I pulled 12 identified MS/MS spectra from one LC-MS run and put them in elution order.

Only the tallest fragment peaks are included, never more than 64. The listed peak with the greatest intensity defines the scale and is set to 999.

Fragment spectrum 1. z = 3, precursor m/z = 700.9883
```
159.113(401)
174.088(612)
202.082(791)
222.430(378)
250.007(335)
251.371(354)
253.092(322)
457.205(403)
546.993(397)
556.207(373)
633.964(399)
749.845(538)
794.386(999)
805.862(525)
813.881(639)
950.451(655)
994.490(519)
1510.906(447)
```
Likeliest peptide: NSSSVQTSNSDTVSSEKSEK, probability 0.90
Modified residues: none
Formula: C81H137N25O40
Matched intensity: 61%
Ion assignments:
mz,ion
174.088,a2
202.082,b2
457.205,b5-H2O
633.964,y18 3+
749.845,y14 2+
794.386,y7
813.881,y15 2+
950.451,y18 2+
994.490,y9

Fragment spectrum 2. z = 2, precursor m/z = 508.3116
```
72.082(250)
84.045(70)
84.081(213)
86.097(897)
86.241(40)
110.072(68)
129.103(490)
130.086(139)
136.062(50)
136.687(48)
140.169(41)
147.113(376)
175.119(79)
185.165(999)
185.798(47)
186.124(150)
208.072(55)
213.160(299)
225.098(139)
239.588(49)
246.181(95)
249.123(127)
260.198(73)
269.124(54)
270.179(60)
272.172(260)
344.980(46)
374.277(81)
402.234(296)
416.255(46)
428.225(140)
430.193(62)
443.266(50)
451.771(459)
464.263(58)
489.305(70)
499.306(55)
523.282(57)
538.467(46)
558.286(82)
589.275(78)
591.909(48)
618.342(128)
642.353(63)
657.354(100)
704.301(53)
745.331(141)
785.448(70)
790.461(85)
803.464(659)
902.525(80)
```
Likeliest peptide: IVGKEDKVK, probability 0.99
Modified residues: none
Formula: C45H82N12O14
Matched intensity: 74%
Ion assignments:
mz,ion
72.082,imm(V)
84.045,imm(E-H2O)
84.081,imm(K-NH3)
86.097,imm(L/I)
129.103,y1-H2O
130.086,y1-NH3
147.113,y1
185.165,a2
186.124,internal-GK
213.160,b2
246.181,y2
270.179,b3
374.277,y3
402.234,y7 2+
430.193,internal-GKED
451.771,y8 2+
489.305,y4
499.306,precursor-H2O 2+
618.342,y5
642.353,b6
785.448,y7-H2O
803.464,y7
902.525,y8

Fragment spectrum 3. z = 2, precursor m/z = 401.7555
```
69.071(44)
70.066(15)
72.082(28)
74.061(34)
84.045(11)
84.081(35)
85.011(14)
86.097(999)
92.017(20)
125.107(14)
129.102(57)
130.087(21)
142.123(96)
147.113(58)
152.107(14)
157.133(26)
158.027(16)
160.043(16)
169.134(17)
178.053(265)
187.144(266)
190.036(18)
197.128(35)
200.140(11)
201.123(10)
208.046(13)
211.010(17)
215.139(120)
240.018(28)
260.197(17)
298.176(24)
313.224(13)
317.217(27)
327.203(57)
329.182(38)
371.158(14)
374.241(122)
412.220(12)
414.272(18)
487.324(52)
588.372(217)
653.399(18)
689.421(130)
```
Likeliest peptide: ITTIGGIK, probability 0.99
Modified residues: none
Formula: C36H67N9O11
Matched intensity: 73%
Ion assignments:
mz,ion
74.061,imm(T)
84.081,imm(K-NH3)
86.097,imm(L/I)
129.102,y1-H2O
130.087,y1-NH3
147.113,y1
187.144,a2
197.128,b2-H2O
215.139,b2
260.197,y2
298.176,b3-H2O
317.217,y3
329.182,internal-TIGG
374.241,y4
487.324,y5
588.372,y6
689.421,y7

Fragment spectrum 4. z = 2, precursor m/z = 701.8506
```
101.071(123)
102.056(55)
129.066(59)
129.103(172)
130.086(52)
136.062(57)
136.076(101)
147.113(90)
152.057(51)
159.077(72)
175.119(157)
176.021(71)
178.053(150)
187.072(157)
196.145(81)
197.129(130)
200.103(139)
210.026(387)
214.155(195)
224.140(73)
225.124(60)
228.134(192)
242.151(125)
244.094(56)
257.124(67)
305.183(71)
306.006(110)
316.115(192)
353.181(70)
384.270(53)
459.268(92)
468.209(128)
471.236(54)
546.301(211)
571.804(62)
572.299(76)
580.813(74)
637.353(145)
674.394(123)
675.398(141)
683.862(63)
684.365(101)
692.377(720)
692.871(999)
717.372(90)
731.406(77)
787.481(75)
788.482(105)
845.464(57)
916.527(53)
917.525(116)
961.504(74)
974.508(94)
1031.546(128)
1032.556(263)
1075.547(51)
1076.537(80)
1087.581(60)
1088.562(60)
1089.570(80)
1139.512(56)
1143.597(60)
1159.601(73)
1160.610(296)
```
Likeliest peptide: DAEIEKWQQQK, probability 0.90
Modified residues: none
Formula: C61H95N17O21
Matched intensity: 14%
Ion assignments:
mz,ion
101.071,imm(Q)
102.056,imm(E)
129.103,y1-H2O
130.086,y1-NH3
147.113,y1
159.077,a2
187.072,b2
316.115,b3
717.372,y5
845.464,y6
974.508,y7
Probable second peptide in the scan: QLQDELKSQGVR/2 at m/z 700.88, with y1 175.119, b2 242.151, y4 459.268, y5 546.301, y6 674.394, y7 787.481, y8 916.527, y9 1031.546

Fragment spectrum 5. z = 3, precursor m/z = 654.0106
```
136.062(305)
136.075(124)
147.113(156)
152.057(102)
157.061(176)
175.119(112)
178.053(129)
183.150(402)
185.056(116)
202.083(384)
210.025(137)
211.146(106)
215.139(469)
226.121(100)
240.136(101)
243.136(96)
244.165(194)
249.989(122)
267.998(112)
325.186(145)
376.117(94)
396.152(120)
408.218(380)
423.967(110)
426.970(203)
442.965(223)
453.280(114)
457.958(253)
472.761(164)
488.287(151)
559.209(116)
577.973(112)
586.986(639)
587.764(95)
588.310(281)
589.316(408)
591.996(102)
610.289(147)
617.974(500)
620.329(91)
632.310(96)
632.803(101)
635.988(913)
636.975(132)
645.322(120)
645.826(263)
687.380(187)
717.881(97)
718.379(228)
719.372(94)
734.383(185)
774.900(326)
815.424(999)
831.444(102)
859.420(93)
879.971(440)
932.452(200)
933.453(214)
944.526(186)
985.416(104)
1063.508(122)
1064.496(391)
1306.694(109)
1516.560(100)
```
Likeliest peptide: SNPINKSFEKPGASENLK, probability 0.90
Modified residues: none
Formula: C85H138N24O29
Matched intensity: 33%
Ion assignments:
mz,ion
147.113,y1
185.056,b2-NH3
202.083,b2
243.136,y4-H2O 2+
325.186,internal-NPI
408.218,y8 2+
453.280,internal-PINK
586.986,y16 3+
645.322,y12-NH3 2+
687.380,internal-PINKSF
717.881,y13 2+
718.379,y7
774.900,y14 2+
815.424,y8
831.444,y15 2+
879.971,y16 2+

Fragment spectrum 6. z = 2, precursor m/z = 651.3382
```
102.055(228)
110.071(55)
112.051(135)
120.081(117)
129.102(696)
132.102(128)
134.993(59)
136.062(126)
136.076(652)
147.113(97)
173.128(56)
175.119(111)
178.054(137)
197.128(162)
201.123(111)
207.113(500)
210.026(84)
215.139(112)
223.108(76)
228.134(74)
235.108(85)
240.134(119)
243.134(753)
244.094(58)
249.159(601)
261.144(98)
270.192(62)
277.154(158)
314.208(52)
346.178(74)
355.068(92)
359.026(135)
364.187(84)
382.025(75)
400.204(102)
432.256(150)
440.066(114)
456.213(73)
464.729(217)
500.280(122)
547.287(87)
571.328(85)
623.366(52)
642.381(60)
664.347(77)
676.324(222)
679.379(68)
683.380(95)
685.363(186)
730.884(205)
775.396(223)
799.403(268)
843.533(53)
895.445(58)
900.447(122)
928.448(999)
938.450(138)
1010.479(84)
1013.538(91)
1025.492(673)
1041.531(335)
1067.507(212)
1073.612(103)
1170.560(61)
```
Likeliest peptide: RITEANNEIEL, probability 0.99
Modified residues: none
Formula: C54H92N16O21
Matched intensity: 36%
Ion assignments:
mz,ion
102.055,imm(E)
132.102,y1
243.134,y2-H2O
261.144,y2
270.192,b2
277.154,b5-H2O 2+
400.204,b7 2+
456.213,b8-NH3 2+
464.729,b8 2+
500.280,b4
571.328,b5
685.363,b6
799.403,b7
900.447,a8
928.448,b8
1013.538,a9
1041.531,b9
1170.560,b10
Probable second peptide in the scan: YLSYVEDVGTR/2 at m/z 651.32, with y1 175.119, b3 364.187, y4 432.256, y5 547.287, y6 676.324, y7 775.396, y9 1025.492

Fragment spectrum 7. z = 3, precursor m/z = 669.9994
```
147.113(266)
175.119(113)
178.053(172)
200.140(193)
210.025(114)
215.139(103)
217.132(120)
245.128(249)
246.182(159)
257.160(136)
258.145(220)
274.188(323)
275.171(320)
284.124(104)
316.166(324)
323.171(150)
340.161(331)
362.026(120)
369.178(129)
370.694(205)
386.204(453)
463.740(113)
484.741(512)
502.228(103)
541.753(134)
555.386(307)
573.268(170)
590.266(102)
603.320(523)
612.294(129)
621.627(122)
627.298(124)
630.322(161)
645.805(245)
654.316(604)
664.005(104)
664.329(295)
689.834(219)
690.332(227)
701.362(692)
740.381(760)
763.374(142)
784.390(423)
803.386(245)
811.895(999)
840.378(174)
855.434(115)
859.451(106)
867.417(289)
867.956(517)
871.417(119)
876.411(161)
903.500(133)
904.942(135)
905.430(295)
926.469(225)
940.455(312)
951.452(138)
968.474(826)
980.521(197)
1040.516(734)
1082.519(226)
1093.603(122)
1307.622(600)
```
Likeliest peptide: KAGEPFAPGANPMHGRDQK, probability 0.99
Modified residues: none
Formula: C86H134N28O26S
Matched intensity: 76%
Ion assignments:
mz,ion
147.113,y1
200.140,b2
217.132,internal-PF-CO
245.128,internal-PF
257.160,b3
258.145,y2-NH3
275.171,y2
284.124,internal-GEP
316.166,internal-PFA
340.161,internal-PGAN
369.178,b4-NH3
370.694,y6 2+
386.204,b4
463.740,b10 2+
484.741,y8 2+
541.753,y9 2+
603.320,y5
627.298,y18 3+
630.322,b6
645.805,y12-NH3 2+
654.316,y12 2+
664.005,precursor-H2O 3+
664.329,precursor-NH3 3+
689.834,y13 2+
690.332,y13 2+ isotope
701.362,b7
740.381,y6
763.374,y14 2+
803.386,y15-NH3 2+
811.895,y15 2+
855.434,b9
867.417,b17 2+
871.417,y7
876.411,y16 2+
904.942,y17 2+
926.469,b10
940.455,y18 2+
951.452,y8-NH3
968.474,y8
1040.516,b11
1082.519,y9
1307.622,y12

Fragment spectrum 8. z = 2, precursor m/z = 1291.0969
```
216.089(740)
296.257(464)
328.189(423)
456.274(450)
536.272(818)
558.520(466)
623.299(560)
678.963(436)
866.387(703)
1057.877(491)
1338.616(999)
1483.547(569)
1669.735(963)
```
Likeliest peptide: VVEVNEELEDSPEFVNESPYEK, probability 0.90
Modified residues: none
Formula: C113H169N25O44
Matched intensity: 55%
Ion assignments:
mz,ion
328.189,b3
536.272,y4
623.299,y5
866.387,y7
1338.616,y11
1669.735,y14

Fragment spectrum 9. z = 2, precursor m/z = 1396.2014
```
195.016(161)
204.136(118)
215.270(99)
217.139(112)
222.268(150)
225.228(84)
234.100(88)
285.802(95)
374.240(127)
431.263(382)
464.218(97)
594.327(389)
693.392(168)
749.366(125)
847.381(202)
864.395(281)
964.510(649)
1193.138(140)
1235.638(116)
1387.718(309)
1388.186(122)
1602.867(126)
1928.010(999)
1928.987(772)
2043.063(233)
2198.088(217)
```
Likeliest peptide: MLYNNLDPEVAERPEDLVVYGGIGK, probability 0.90
Modified residues: none
Formula: C124H195N31O40S
Matched intensity: 65%
Ion assignments:
mz,ion
204.136,y2
217.139,a2
374.240,y4
431.263,y5
594.327,y6
693.392,y7
749.366,b6
847.381,b7-NH3
864.395,b7
964.510,y18 2+
1602.867,y15
1928.010,y18
2043.063,y19
2198.088,b19

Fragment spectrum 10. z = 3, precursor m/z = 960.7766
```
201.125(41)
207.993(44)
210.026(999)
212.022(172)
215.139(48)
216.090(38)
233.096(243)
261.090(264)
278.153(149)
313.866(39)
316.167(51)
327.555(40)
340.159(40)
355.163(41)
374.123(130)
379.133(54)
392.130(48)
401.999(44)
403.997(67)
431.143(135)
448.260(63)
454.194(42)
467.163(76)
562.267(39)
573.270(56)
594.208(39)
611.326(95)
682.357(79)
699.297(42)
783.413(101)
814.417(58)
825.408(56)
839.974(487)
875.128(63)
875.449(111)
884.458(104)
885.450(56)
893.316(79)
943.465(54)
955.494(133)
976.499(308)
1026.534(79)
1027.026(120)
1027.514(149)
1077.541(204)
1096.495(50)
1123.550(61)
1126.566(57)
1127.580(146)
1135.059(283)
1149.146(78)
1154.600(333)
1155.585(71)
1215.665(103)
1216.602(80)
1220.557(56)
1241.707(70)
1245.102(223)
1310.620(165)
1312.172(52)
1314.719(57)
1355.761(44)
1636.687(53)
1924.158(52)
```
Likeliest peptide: EMMGYDTTPVERDEVTAATTAYGIMK, probability 0.99
Modified residues: none
Formula: C122H194N30O44S3
Matched intensity: 45%
Ion assignments:
mz,ion
201.125,internal-VT
233.096,a2
261.090,b2
278.153,y2
374.123,b3-H2O
392.130,b3
431.143,b4-H2O
448.260,y4
467.163,internal-MGYD
594.208,b5-H2O
611.326,y5
682.357,y6
783.413,y7
884.458,y8
955.494,y9
976.499,y18 2+
1026.534,y10
1027.026,y19 2+
1077.541,y20 2+
1127.580,y11
1135.059,y21 2+
1216.602,y22 2+
1245.102,y23 2+
1310.620,y24 2+
1636.687,b14-H2O

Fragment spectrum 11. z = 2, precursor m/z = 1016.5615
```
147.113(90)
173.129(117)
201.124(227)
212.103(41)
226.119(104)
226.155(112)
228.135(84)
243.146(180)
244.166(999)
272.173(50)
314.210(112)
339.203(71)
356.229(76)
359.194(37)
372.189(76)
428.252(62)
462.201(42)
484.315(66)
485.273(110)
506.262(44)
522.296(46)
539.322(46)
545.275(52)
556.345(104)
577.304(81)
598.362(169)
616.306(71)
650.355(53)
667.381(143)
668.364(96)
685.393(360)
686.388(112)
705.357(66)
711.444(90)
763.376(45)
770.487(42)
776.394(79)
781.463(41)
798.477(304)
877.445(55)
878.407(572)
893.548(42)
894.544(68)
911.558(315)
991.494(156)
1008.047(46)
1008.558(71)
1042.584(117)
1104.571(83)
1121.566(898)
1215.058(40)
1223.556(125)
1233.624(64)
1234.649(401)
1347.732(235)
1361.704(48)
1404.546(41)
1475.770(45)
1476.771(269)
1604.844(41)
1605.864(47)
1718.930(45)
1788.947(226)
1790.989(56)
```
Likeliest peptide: SLINKEILPFTAQAFDPK, probability 0.99
Modified residues: none
Formula: C95H150N22O27
Matched intensity: 72%
Ion assignments:
mz,ion
147.113,y1
173.129,a2
201.124,b2
226.155,y2-H2O
228.135,internal-IN
243.146,internal-NK
244.166,y2
314.210,b3
356.229,internal-INK
359.194,y3
372.189,internal-NKE
428.252,b4
462.201,internal-QAFD
484.315,internal-KEIL
485.273,internal-INKE
506.262,y4
539.322,b5-NH3
545.275,internal-PFTAQ
556.345,b5
577.304,y5
667.381,b6-H2O
668.364,b6-NH3
685.393,b6
705.357,y6
776.394,y7
798.477,b7
877.445,y8
893.548,b8-H2O
894.544,b8-NH3
911.558,b8
1008.047,precursor-NH3 2+
1121.566,y10
1234.649,y11
1347.732,y12
1476.771,y13
1718.930,y15
1788.947,b16

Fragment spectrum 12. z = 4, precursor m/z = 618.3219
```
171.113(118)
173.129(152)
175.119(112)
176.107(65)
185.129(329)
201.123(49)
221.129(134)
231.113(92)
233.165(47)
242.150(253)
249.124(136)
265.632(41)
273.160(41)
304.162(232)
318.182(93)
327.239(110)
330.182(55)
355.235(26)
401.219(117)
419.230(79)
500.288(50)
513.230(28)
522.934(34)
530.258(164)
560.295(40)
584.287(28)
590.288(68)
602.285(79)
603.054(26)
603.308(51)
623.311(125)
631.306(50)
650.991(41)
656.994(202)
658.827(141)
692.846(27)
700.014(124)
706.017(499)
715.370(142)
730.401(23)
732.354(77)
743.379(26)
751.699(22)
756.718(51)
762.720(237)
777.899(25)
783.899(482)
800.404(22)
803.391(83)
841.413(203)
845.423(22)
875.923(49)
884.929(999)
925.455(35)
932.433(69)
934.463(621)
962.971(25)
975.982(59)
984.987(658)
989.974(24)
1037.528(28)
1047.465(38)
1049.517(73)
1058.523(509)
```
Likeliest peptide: ALGIFTVSDHILRDEATTPEER, probability 0.99
Modified residues: none
Formula: C107H172N30O37
Matched intensity: 89%
Ion assignments:
mz,ion
171.113,internal-LG
173.129,internal-TV-CO
175.119,y1
185.129,b2
201.123,internal-TV
221.129,internal-FT-CO
231.113,internal-FT-H2O
242.150,b3
249.124,internal-FT
265.632,y4 2+
304.162,y2
318.182,internal-GIF
327.239,a4
355.235,b4
419.230,internal-GIFT
513.230,y4-NH3
522.934,y13 3+
530.258,y4
590.288,y15 3+
602.285,y10 2+
623.311,y16 3+
631.306,y5
656.994,y17 3+
658.827,y11 2+
706.017,y18 3+
715.370,y12 2+
732.354,y6
762.720,y20 3+
783.899,y13 2+
803.391,y7
841.413,y14 2+
875.923,y15-H2O 2+
884.929,y15 2+
925.455,y16-H2O 2+
932.433,y8
934.463,y16 2+
975.982,y17-H2O 2+
984.987,y17 2+
1047.465,y9
1049.517,y18-H2O 2+
1058.523,y18 2+

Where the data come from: The sample was taken from Staphylococcus aureus. Experimental condition: material: cytoplasmic proteins; method: label-free nanoLC-MS/MS. Enzyme: trypsin.